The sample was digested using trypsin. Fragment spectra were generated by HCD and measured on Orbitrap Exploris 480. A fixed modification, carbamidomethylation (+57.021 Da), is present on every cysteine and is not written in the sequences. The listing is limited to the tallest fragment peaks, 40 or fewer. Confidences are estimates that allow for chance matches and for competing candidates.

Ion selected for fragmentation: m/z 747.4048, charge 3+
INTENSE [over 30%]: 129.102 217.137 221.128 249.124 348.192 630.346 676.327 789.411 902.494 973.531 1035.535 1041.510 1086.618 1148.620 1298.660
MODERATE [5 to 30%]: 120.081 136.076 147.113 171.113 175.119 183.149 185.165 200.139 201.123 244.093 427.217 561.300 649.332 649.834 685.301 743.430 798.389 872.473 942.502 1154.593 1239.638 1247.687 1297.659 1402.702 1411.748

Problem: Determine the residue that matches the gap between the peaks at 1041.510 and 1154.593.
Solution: The match is leucine or isoleucine (L/I): gap 113.083, residue mass 113.084.

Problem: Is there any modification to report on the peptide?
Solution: Yes, report deamidation on N1.

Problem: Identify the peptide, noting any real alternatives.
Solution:
1. N[Deamidated]LKPLEESEIIAIIDEEKR, 95%

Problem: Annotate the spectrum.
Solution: 175.119: y1, 201.123: a2, 561.300: y4, 676.327: y5, 685.301: PLEESE internal, 789.411: y6, 902.494: y7, 942.502: y16++, 973.531: y8, 1041.510: b9, 1086.618: y9, 1154.593: b10

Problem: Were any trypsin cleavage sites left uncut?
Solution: Yes, 1: after K18.

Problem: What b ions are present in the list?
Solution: b9 and b10.